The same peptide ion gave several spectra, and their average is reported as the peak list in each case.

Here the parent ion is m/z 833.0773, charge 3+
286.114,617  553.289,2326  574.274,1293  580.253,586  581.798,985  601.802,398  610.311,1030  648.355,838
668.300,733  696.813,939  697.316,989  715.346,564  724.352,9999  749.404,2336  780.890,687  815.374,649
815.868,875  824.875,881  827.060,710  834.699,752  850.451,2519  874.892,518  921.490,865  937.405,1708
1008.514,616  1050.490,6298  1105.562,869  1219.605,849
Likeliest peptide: SVEGPHC[Carbamidomethyl]GLIPMGGPSATTTTTGLR [good]
Calculated mass: 2496.2101 Da | Explained intensity: 95% | Bonds covered: 11 of 24
Peak identities:
724.35 → y15^2+
1050.49 → b10
850.45 → y8
749.40 → y7
553.29 → y11^2+
937.41 → b9
574.27 → b11^2+
610.31 → y13^2+
697.32 → b14^2+ M+1
581.80 → y12^2+
696.81 → b14^2+
815.87 → b17-H2O^2+ M+1
1105.56 → y11
921.49 → y9
1219.61 → y13
648.36 → y6
668.30 → b13^2+
827.06 → prec-H2O^3+
780.89 → y16^2+
815.37 → b17-H2O^2+
286.11 → int(PMG)
1008.51 → y10
715.35 → y15-H2O^2+
874.89 → b18^2+
601.80 → y13-NH3^2+

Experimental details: The sample was sourced from Zea mays. Fragmented by CID.